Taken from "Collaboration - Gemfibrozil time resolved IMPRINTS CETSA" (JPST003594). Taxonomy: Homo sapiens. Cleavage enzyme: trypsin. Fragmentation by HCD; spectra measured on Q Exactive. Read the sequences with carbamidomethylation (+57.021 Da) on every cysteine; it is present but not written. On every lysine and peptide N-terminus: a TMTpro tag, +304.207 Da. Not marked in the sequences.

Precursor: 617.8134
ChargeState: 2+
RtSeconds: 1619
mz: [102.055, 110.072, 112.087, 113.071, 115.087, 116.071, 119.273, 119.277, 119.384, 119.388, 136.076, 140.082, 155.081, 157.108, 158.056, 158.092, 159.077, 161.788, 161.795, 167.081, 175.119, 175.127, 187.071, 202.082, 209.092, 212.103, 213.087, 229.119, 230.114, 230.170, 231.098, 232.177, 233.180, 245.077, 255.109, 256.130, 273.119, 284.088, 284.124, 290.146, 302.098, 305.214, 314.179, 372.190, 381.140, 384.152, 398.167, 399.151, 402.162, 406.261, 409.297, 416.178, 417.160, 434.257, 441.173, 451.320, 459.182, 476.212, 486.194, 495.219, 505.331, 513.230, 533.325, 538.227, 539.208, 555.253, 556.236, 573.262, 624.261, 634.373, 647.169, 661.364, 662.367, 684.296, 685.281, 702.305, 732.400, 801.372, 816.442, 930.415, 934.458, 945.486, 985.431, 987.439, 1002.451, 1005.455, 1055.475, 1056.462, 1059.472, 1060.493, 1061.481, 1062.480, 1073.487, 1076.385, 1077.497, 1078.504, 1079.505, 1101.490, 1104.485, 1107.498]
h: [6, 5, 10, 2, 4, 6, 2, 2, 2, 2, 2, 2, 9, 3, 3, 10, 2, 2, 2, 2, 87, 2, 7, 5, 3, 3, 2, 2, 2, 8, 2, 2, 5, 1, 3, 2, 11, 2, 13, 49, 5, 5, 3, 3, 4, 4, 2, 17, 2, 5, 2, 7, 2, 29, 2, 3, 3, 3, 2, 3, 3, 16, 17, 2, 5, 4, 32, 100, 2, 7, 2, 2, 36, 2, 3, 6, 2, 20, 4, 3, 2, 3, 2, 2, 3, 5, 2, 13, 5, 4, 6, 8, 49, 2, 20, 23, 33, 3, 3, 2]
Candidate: EVEPGEDR (99%)
Calculated mass: 1233.6162 Da
Matched intensity: 61%
Organism: Homo sapiens
Matched peaks: 102.055 imm. E | 112.087 imm. R-NH3 | 155.081 int PG | 157.108 y1-H2O | 158.092 y1-NH3 | 159.077 int GE-CO | 175.119 y1 | 187.071 int GE | 229.119 int VE | 245.077 int ED | 273.119 y2-NH3 | 284.088 int GED-H2O | 284.124 int EPG | 290.146 y2 | 302.098 int GED | 305.214 intact tag | 399.151 int PGED | 402.162 y3-NH3 | 406.261 a1 | 434.257 b1 | 459.182 y4-NH3 | 476.212 y4 | 505.331 a2 | 533.325 b2 | 555.253 y5-H2O | 556.236 y5-NH3 | 573.262 y5 | 634.373 a3 | 662.367 b3 | 684.296 y6-H2O | 685.281 y6-NH3 | 702.305 y6 | 801.372 y7 | 816.442 b5 | 945.486 b6